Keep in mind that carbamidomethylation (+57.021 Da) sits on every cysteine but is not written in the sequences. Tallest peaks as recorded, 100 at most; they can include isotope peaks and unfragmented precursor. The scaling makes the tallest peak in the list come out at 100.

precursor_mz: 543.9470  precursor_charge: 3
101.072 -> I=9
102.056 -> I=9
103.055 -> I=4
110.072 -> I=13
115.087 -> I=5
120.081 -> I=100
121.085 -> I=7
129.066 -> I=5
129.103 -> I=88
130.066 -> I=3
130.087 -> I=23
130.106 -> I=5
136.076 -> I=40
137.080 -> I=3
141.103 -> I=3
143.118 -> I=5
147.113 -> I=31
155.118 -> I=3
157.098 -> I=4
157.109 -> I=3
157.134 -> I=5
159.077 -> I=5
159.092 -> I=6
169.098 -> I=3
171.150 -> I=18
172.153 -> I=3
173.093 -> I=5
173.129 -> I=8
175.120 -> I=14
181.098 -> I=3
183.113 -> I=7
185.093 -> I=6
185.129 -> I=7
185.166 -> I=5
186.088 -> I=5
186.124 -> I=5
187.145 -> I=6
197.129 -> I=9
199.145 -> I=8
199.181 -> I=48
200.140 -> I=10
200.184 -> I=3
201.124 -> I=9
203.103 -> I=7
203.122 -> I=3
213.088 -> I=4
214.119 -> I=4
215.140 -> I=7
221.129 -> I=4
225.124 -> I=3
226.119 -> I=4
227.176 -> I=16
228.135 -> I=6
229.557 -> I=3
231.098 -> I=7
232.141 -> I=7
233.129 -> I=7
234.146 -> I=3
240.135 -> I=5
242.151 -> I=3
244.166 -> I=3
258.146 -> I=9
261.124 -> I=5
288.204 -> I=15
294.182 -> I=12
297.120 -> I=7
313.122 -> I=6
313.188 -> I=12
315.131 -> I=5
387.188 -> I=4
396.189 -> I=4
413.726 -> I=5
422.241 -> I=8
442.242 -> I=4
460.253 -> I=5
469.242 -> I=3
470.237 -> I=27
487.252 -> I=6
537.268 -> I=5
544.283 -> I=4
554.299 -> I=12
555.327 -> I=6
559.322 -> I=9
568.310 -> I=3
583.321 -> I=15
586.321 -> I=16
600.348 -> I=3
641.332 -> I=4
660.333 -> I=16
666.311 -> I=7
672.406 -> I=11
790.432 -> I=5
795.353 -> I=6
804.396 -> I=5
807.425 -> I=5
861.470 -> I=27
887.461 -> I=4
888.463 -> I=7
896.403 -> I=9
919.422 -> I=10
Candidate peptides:
1. RPSEIKDYSPYFK, 99%
Modified residues: none; Monoisotopic mass: 1628.8199 Da; Error: -0.4 ppm; Bonds covered: 8 of 12; Protein's organism: Homo sapiens; Precursor neutral mass: 1628.819 Da; Residues the ladder does not order: R1-E4, P10-Y11
Peak identities:
m/z 120.081: imm(F)
m/z 129.103: y1-18
m/z 136.076: imm(Y)
m/z 147.113: y1
m/z 470.237: b4
m/z 130.087: y1-17
m/z 583.321: b5
m/z 554.299: y4
m/z 294.182: y2
m/z 919.422: y7
m/z 102.056: imm(E)
m/z 121.085: imm(F) iso1
m/z 555.327: a5
m/z 413.726: b7^2
m/z 537.268: y4-17
m/z 804.396: y6
m/z 130.106: y1-18 iso1
m/z 641.332: y5
m/z 442.242: a4
m/z 137.080: imm(Y) iso1

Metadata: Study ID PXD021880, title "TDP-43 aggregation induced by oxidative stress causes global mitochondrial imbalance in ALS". Organism(s): Mus musculus. Protease for the digest: trypsin. The instrument in this experiment was Q Exactive HF. Multiply charged fragments may be listed at their singly charged m/z, since the data were charge-deconvoluted.